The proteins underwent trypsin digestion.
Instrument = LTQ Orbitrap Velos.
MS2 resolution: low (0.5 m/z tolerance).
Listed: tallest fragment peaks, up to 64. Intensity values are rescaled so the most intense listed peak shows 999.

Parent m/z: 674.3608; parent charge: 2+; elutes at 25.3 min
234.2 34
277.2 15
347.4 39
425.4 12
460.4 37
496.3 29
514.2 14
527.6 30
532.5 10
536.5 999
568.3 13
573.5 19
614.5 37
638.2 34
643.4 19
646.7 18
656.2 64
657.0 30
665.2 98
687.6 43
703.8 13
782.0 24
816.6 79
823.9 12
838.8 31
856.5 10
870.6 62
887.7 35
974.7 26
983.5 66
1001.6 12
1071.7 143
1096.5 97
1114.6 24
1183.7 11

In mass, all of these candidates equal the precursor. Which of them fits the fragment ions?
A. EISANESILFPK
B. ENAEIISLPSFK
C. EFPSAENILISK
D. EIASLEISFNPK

(C)
Ion types: b and y; matched: 0 for A, 1 for B, 14 for C and 2 for D.

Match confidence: confident
Assigned peaks:
- y2+, 234.2
- b2+, 277.2
- y3+, 347.4
- y4+, 460.4
- y10-H2O++, 527.6
- y10++, 536.5
- y5+, 573.5
- b6-H2O+, 643.4
- precursor-H2O++, 665.2
- y6+, 687.6
- y7+, 816.6
- y8+, 887.7
- y9+, 974.7
- b9-H2O+, 983.5
- b9+, 1001.6
- y10+, 1071.7
- b10-H2O+, 1096.5
- b10+, 1114.6
- b11-H2O+, 1183.7